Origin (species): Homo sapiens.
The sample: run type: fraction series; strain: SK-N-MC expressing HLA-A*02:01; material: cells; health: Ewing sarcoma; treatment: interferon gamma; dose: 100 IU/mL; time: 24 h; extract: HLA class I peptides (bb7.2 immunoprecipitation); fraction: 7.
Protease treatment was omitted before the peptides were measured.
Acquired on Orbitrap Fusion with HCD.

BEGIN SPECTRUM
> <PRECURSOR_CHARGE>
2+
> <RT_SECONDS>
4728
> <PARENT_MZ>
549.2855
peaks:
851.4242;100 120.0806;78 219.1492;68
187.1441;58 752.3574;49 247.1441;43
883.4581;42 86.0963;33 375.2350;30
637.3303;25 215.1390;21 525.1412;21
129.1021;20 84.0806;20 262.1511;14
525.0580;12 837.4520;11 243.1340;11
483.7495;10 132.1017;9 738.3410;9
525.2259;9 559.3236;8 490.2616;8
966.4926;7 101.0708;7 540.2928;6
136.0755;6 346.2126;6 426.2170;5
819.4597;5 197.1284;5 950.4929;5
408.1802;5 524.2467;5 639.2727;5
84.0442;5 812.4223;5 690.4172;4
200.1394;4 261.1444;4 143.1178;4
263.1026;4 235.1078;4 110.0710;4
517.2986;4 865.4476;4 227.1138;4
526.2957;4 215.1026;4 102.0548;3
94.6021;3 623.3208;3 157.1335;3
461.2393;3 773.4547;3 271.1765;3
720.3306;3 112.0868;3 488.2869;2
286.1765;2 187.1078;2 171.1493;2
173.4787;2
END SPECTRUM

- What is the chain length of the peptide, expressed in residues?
  Length: 9 residues.

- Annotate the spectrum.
    132.10 y1 +L
  375.24 y3 +SR
  490.26 y4 +D
  637.33 y5 +F
  752.36 y6 +D
  851.42 y7 +V
  426.22 y7^2+
  950.49 y8 +V
  247.14 b2 +FV
  346.21 b3 +V
  461.24 b4 +D
  271.18 y2-NH3
  219.15 a2
  187.11 int VD-CO
  215.10 int VD
  235.11 int DF-CO
  263.10 int DF
  86.10 immonium L/I
  112.09 immonium R-NH3
  120.08 immonium F

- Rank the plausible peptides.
  FVVDFDSRL
ID confidence: 99%
Likely co-fragmented peptide: TLAKYLM(ox)EL [z=2] - b2 215.14, y2 261.14, b3 286.18, y3 408.18, b6 690.42, y6 812.42, b7 837.45, y7 883.46, b8 966.49